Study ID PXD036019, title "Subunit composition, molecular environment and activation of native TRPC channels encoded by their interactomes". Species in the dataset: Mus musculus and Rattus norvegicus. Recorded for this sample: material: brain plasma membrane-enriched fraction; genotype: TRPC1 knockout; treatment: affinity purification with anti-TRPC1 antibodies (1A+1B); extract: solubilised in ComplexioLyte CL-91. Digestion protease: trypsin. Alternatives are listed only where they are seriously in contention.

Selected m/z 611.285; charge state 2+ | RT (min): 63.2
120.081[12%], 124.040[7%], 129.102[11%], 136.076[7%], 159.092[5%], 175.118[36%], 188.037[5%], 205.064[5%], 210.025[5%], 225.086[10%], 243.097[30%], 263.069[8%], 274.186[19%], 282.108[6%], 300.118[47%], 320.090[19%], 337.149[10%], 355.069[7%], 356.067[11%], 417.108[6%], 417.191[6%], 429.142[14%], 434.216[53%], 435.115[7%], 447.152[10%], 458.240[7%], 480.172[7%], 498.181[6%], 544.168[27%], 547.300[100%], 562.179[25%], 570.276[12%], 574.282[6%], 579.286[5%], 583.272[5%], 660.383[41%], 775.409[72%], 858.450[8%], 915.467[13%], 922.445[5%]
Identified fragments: 175.118 (y1 +R), 274.186 (y2 +V), 434.216 (y3 +C(+57.02)), 547.300 (y4 +L), 660.383 (y5 +I), 775.409 (y6 +D), 922.445 (y7 +M(+15.99)), 243.097 (b2 +(+27.99)-VD), 300.118 (b3 +G), 447.152 (b4 +M(+15.99)), 562.179 (b5 +D), 417.191 (y3-NH3), 858.450 (y7-CH4SO), 915.467 (y8-CH4SO), 225.086 (b2-H2O), 282.108 (b3-H2O), 429.142 (b4-H2O), 498.181 (b5-CH4SO), 544.168 (b5-H2O), 579.286 (parent-CH4SO++), 205.064 (int(GM(+15.99))), 263.069 (int(M(+15.99)D)), 320.090 (int(DGM(+15.99))), 435.115 (int(DGM(+15.99)D))
Matches:
* (+27.99)-VDGM(+15.99)DILC(+57.02)VR [very likely]
Modified residues: formylation on the N-terminus, oxidation on M4 and carbamidomethylation on C8; Molecular formula: C49H84N14O18S2; Theoretical neutral mass: 1220.5529 Da; Cleavages seen: 8 of 9; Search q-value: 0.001; Order not fixed by the main ion series: V1-D2